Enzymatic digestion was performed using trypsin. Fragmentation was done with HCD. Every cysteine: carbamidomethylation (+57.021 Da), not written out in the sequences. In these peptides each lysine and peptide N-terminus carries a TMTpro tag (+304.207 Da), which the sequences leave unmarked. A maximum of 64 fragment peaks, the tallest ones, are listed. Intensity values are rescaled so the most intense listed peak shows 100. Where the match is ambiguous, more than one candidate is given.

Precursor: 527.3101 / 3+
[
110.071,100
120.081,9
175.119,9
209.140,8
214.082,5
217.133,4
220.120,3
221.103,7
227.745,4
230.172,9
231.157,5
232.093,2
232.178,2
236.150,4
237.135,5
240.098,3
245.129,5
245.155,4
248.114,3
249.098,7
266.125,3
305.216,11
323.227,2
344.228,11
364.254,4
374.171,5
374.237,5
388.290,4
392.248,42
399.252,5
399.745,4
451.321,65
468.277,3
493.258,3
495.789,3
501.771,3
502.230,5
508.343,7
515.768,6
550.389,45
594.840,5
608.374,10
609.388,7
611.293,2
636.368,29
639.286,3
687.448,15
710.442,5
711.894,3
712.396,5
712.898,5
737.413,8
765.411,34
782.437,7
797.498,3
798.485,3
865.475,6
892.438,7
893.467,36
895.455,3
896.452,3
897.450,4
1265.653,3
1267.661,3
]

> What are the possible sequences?
SPFEQHVK
Confidence: firm, 99%

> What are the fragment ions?
- 110.071: imm H
- 451.321: y1
- 550.389: y2
- 392.248: b1
- 893.467: b5
- 765.411: b4
- 636.368: b3
- 687.448: y3
- 305.216: tag ion
- 344.228: y3^2
- 608.374: a3
- 120.081: imm F
- 209.140: internal HV-CO
- 737.413: a4
- 515.768: b6^2
- 865.475: a5
- 237.135: internal HV
- 502.230: internal PFEQ
- 245.129: internal PF
- 374.171: internal PFE
- 594.840: y7^2
- 364.254: a1
- 217.133: internal PF-CO
- 399.745: y4-NH3^2
- 797.498: y4-H2O
- 798.485: y4-NH3
- 639.286: internal PFEQH
- 266.125: internal QH

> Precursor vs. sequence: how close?
The theoretical m/z is 527.3078, which gives an error of +4.4 ppm.